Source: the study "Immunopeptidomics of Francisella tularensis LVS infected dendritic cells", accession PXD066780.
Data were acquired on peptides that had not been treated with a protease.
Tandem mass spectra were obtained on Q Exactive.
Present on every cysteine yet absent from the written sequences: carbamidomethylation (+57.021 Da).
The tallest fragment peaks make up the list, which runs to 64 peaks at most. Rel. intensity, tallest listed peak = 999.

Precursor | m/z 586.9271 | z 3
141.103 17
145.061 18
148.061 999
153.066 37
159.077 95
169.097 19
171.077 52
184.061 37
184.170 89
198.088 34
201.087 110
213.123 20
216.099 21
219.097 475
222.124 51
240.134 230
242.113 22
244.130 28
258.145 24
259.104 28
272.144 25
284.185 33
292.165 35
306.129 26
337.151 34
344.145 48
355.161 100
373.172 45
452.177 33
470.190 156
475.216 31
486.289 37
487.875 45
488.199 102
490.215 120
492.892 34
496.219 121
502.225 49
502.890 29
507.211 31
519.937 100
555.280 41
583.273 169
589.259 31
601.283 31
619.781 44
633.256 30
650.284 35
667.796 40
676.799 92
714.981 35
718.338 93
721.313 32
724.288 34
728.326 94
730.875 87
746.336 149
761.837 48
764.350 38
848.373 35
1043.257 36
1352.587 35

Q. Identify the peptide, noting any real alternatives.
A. EKDDLYKDSSGNTSAE (confidence 99%)

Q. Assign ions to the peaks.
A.
int SG	145.06
y(1)	148.06
int SA	159.08
int NT-H2O	198.09
y(2)-H2O	201.09
int NT	216.10
y(2)	219.10
b(2)-H2O	240.13
int KD	244.13
b(2)	258.15
int SGN	259.10
int YK	292.17
y(3)	306.13
int DDL	344.15
b(3)-H2O	355.16
b(3)	373.17
b(4)-H2O	470.19
b(4)	488.20
int DDLY	507.21
b(5)-H2O	583.27
b(5)	601.28
b(11)++	619.78
b(12)-H2O++	667.80
b(12)++	676.80
b(6)-H2O	746.34
b(14)-H2O++	761.84
b(6)	764.35
b(12)	1352.59

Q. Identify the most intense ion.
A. Ion: y(1). m/z: 148.061. Corresponds to the last residue (E), charge 1+.